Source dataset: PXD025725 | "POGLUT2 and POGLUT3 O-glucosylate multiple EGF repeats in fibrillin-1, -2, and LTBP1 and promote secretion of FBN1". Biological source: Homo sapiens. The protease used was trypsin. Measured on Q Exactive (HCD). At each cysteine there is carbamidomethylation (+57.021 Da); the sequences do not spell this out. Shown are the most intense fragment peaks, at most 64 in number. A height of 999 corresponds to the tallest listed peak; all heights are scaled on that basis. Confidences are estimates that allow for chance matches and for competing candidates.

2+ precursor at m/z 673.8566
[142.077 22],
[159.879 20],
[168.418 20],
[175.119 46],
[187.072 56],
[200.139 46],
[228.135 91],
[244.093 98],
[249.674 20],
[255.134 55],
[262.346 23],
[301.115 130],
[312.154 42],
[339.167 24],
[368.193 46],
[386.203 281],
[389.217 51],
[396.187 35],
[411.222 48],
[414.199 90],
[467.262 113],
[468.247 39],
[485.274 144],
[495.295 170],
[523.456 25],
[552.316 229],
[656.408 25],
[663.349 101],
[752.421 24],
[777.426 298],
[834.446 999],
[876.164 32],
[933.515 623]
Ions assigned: 495.295: y5, 552.316: y6 +G, 777.426: y8 +PQ, 389.217: y8^2, 834.446: y9 +G, 933.515: y10 +V, 467.262: y10^2, 187.072: b2 +GE, 244.093: b3 +G, 301.115: b4 +G, 414.199: b5 +I, 663.349: y7-NH3, 396.187: b5-H2O, 386.203: a5, 228.135: int GGI
Potential peptides:
1. GEGGIVGPQGPPGPK: confident
Chemical formula: C59H95N17O19
Calculated mass: 1345.6990 Da
Intensity explained: 83%
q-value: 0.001
Source protein: Collagen alpha-1(VIII) chain (COL8A1, P27658)
Location: 414-428
Protein's organism: Homo sapiens
Stretches of unproven order: G1-E2, P8-Q9, P11-K15